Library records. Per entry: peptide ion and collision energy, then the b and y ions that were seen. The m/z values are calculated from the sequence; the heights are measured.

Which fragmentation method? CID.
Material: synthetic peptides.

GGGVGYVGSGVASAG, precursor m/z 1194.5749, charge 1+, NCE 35
491.225 1 b6+
548.267 2 y7+
590.293 9 b7+
605.289 30 y8+
647.315 1 b8+
704.357 12 y9+
734.347 6 b9+
791.368 8 b10+
867.421 8 y10+
890.437 34 b11+
924.442 24 y11+
961.474 61 b12+
1023.511 7 y12+
1048.506 49 b13+
1080.532 22 y13+
1119.543 100 b14+

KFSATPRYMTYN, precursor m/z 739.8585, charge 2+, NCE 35
276.171 12 b2+
296.124 6 y2+
363.203 6 b3+
434.240 6 b4+
472.718 3 y7++
523.242 3 y8++
528.212 3 y4+
535.287 15 b5+
541.776 6 b9++
558.761 9 y9++
592.300 21 b10++
602.277 3 y10++
632.340 12 b6+
673.832 100 b11++
675.811 21 y11++
691.276 9 y5+
788.441 6 b7+
847.377 6 y6+
944.429 73 y7+
951.505 3 b8+
1045.477 24 y8+
1082.545 12 b9+
1116.514 18 y9+
1183.593 6 b10+
1203.546 58 y10+
1346.656 6 b11+
1350.615 58 y11+

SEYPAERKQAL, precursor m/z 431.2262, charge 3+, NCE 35
217.082 10 b2+
380.145 2 b3+
456.767 15 y8++
538.298 100 y9++
602.820 2 y10++

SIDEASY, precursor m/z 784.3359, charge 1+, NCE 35
269.113 2 y2+
316.150 60 b3+
340.150 2 y3+
445.193 23 b4+
469.193 7 y4+
516.230 93 b5+
584.220 27 y5+
603.262 100 b6+
697.304 1 y6+

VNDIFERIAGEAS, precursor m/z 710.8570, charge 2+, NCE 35
214.119 4 b2+
306.130 1 y3+
329.146 12 b3+
352.190 8 y7++
363.151 24 y4+
416.712 3 y8++
434.188 7 y5+
437.725 3 b7++
442.230 15 b4+
490.246 2 y9++
494.267 2 b8++
529.785 22 b9++
546.788 2 y10++
547.272 69 y6+
558.296 5 b10++
589.298 30 b5+
604.301 10 y11++
622.817 100 b11++
658.336 100 b12++
661.323 7 y12++
703.373 54 y7+
718.341 19 b6+
832.416 39 y8+
874.442 73 b7+
979.484 38 y9+
987.526 25 b8+
1058.563 76 b9+
1092.568 15 y10+
1115.584 8 b10+
1207.595 7 y11+
1244.627 14 b11+